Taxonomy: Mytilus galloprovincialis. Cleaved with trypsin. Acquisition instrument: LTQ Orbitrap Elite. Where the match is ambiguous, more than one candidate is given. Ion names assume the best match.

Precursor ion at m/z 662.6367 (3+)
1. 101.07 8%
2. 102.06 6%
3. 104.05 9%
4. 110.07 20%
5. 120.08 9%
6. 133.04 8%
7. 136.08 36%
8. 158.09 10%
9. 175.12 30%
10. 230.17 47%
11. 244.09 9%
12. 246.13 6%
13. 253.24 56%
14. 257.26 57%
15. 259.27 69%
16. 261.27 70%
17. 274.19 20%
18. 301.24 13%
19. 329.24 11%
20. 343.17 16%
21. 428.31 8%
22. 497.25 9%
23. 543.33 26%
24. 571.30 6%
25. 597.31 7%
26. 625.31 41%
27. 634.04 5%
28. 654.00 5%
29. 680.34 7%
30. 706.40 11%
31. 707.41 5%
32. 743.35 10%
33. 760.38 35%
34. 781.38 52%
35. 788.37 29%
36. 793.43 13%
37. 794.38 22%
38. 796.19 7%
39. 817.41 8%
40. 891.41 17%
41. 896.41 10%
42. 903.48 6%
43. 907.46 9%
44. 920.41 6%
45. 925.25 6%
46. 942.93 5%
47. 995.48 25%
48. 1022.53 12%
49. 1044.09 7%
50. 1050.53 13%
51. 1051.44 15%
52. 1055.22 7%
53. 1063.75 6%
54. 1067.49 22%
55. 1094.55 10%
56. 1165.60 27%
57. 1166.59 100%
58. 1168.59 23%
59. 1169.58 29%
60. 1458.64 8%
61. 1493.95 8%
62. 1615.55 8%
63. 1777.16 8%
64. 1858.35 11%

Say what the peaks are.
175.12 is y1, 680.34 is y5, 794.38 is y6, 907.46 is y7, 1067.49 is y8, 343.17 is b3, 497.25 is b5, 625.31 is b6, 788.37 is b7, 158.09 is y1-NH3, 597.31 is a6, 760.38 is a7, 101.07 is imm. Q, 102.06 is imm. E, 104.05 is imm. M, 133.04 is imm. C(cam), 136.08 is imm. Y

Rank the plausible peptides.
RGEPGQYMC(+57.02)INENVYR (prob. 99%)

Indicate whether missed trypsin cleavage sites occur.
Missed sites: 1, after R1.

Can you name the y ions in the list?
y1, y5, y6, y7 and y8.

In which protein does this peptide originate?
Uncharacterized protein (MGAL_10B061575, A0A8B6EA84), residues 178 to 193.

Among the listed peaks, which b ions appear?
b3, b5, b6 and b7.